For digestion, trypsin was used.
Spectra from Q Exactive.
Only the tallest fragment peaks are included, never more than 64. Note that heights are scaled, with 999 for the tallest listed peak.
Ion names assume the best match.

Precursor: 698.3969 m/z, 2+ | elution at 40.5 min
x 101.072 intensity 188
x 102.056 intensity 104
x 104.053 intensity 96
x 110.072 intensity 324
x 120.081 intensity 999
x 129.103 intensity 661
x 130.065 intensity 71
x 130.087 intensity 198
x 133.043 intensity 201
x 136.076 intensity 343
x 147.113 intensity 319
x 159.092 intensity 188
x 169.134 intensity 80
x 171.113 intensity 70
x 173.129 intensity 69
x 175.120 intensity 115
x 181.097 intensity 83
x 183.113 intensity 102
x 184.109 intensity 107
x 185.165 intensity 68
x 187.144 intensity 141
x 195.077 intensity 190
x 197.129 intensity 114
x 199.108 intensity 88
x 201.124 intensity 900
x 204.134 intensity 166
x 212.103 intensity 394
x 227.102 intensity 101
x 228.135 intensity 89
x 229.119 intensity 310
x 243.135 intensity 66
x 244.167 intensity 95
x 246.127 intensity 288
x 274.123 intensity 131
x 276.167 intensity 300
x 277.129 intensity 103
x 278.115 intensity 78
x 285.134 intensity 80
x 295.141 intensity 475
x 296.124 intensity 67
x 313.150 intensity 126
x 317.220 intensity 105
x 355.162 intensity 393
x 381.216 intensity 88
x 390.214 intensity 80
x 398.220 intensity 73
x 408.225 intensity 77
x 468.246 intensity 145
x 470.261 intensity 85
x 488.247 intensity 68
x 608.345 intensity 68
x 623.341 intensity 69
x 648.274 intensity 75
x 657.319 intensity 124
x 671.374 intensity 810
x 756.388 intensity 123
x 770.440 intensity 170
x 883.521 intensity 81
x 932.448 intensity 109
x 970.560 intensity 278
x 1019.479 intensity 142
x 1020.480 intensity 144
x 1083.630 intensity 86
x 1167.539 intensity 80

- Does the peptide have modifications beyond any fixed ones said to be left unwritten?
  No modification to report.

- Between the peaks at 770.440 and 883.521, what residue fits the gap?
  They sit 113.081 apart, and that matches leucine or isoleucine (L/I) (residue mass 113.084).

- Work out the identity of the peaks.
  147.113 = y1+ +K; 204.134 = y2+ +G; 317.220 = y3+ +I; 671.374 = y6+ +PEQ; 770.440 = y7+ +V; 883.521 = y8+ +L; 970.560 = y9+ +S; 1083.630 = y10+ +I; 212.103 = b2+ +NP; 313.150 = b3+ +T; 129.103 = y1-H2O+; 130.087 = y1-NH3+; 195.077 = b2-NH3+; 295.141 = b3-H2O+; 296.124 = b3-NH3+; 408.225 = b4-H2O+; 608.345 = b6-H2O+; 184.109 = a2+; 355.162 = int. PEQ; 468.246 = int. PEQI; 101.072 = imm(Q); 102.056 = imm(E)

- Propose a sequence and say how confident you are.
  NPTISLVPEQIGK
Conf.: secure

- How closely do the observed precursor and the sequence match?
  Against the calculated m/z of 698.3957, the error is +1.7 ppm.

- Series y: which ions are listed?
  y1, y2, y3, y6, y7, y8, y9 and y10.

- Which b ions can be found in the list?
  b2 and b3.

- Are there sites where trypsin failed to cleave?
  No, none.